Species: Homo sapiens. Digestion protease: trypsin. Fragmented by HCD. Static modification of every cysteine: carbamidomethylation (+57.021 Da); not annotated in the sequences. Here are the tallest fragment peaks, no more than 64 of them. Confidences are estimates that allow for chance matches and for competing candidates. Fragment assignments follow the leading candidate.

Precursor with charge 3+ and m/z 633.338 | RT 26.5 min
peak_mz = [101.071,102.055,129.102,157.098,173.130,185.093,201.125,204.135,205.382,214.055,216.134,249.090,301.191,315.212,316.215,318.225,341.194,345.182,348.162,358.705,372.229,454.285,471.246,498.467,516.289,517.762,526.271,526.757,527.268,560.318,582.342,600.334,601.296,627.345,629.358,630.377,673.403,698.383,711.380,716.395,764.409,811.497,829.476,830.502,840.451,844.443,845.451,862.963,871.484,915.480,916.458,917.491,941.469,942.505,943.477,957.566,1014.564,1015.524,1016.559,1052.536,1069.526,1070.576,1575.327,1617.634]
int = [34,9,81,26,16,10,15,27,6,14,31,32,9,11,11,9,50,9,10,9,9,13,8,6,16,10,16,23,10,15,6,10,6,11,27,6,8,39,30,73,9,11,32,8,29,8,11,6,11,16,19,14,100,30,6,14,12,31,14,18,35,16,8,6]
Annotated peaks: 204.135 -> y2 +GK | 341.194 -> y3 +H | 454.285 -> y4 +I | 582.342 -> y5 +Q | 711.380 -> y6 +E | 941.469 -> y8 +TE | 471.246 -> y8^2+ | 1069.526 -> y9 +Q | 157.098 -> b2 +GV | 372.229 -> b4 +SK | 629.358 -> b7 +GSI | 716.395 -> b8 +S | 358.705 -> b8^2+ | 829.476 -> b9 +I | 526.271 -> y9-H2O^2+ | 526.757 -> y9-NH3^2+ | 698.383 -> b8-H2O | 129.102 -> a2 | 216.134 -> a3 | 627.345 -> precursor-H2O^3+ | 173.130 -> internal SI-CO | 201.125 -> internal SI | 101.071 -> imm Q | 102.055 -> imm E
Match: GVSKGSISIQTEEQIHGK (99%)
Modifications: none | Theoretical neutral mass: 1896.9905 Da | Backbone bonds with an ion: 11 of 17 | Source protein: Semenogelin-2 (SEMG2, Q02383) | Residues: 368-385